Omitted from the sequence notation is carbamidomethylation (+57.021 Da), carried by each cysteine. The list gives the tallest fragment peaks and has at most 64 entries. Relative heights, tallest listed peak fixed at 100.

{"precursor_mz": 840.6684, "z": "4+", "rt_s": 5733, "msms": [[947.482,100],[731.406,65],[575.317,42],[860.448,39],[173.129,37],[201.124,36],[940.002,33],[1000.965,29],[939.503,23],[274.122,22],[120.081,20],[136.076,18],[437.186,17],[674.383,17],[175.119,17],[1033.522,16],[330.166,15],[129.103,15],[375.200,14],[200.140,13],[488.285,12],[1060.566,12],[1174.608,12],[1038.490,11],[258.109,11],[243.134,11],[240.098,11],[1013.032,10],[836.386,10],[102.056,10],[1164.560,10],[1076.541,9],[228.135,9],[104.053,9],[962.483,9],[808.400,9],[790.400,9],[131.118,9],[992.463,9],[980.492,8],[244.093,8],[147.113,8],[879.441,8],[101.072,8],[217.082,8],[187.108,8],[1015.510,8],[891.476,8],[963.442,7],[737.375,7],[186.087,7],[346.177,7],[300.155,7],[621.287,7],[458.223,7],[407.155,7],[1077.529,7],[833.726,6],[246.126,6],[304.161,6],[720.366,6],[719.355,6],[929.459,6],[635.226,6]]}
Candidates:
1. SLEQYDQVLDGAHGASLTDLANLSEGVSLAER with an M+1 precursor	0.90
Mods: none
Matched intensity: 66%
Backbone bonds with an ion: 19 of 31
Source protein: Epidermal growth factor receptor substrate 15-like 1 (EPS15L1, Q9UBC2)
Protein's organism: Homo sapiens
Order taken from the database: S1-L2, D6-V8, L9-S16, L17-T18, L20-A21
Explained peaks:
947.48	y9
731.41	y7
575.32	y5
860.45	y8
173.13	a2
201.12	b2
1000.97	b19^2
136.08	imm. Y
674.38	y6
175.12	y1
330.17	b3
375.20	y3
200.14	internal QV-CO
488.29	y4
1060.57	y10
1174.61	y11
258.11	internal EQ
243.13	internal LE
240.10	internal EQ-H2O
836.39	b16^2
102.06	imm. E
228.14	internal QV
244.09	internal DQ
101.07	imm. Q
217.08	internal TD
187.11	internal VS
963.44	b8
737.38	y14^2
186.09	internal AN
300.16	internal DLA
621.29	b5
458.22	b4
407.16	internal QYD
304.16	y2

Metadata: Organism(s): Homo sapiens. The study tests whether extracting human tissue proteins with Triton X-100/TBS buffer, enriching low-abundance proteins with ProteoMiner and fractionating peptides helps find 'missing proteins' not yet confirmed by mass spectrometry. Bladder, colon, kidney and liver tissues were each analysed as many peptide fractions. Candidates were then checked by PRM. Conditions of this sample: material: kidney tissue; method: LC-MS/MS, Q Exactive HF. Peptides were produced with trypsin as the protease. Precursors were fragmented using HCD.